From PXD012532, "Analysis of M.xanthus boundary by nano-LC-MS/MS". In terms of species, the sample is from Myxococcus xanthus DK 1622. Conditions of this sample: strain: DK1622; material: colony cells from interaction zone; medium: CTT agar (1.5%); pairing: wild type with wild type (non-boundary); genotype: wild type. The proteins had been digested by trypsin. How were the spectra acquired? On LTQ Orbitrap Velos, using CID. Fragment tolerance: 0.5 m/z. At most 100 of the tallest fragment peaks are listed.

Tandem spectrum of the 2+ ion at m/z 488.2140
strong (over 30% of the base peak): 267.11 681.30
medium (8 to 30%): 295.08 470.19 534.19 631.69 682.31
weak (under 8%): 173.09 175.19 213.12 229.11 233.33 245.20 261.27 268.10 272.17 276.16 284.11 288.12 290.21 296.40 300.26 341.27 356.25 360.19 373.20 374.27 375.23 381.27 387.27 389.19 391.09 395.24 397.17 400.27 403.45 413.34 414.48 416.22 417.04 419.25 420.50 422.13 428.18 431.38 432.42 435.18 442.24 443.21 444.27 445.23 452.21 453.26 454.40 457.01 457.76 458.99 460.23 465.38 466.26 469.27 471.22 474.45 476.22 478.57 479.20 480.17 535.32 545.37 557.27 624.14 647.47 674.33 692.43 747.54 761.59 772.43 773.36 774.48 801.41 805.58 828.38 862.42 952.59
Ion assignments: 175.19 is y1 | 290.21 is y2 | 419.25 is y3 | 534.19 is y4 | 681.30 is y5 | 828.38 is y6 | 295.08 is b2 | 442.24 is b3 | 557.27 is b4 | 267.11 is a2 | 773.36 is a6 | 479.20 is parent-H2O(2+) | 443.21 is b3 M+1 | 535.32 is y4 M+1 | 682.31 is y5 M+1
Interpretation: FFFDEDR (0.99)
Elemental formula: C46H58N10O14
Error: +0.1 ppm
Cleavages seen: 6 of 6
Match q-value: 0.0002
Protein match: Glycine--tRNA ligase beta subunit (glyS, Q1D7R9)
Protein positions: 330-336
Taxon: Myxococcus xanthus
Observed mass: 974.413 Da